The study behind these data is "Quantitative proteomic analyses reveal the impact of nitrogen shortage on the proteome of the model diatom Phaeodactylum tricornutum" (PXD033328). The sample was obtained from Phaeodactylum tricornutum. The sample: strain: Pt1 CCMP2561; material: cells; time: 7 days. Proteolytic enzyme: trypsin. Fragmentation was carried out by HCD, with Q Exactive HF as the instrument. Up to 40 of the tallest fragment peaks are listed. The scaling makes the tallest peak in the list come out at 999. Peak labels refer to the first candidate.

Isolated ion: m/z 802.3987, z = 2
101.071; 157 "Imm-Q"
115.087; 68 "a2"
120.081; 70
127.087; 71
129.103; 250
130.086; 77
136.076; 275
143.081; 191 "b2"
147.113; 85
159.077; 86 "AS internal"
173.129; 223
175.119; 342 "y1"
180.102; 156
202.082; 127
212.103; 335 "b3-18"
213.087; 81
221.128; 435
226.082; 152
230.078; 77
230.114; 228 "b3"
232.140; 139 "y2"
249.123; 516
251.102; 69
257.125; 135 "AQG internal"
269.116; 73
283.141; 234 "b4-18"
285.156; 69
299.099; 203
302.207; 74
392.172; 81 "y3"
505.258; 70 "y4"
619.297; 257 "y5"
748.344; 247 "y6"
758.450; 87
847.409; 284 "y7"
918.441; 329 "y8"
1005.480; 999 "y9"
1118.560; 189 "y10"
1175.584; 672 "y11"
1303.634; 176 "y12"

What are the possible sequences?
AASAQGISAVENIC[+57.0215]GR
Confidence in the match: very strong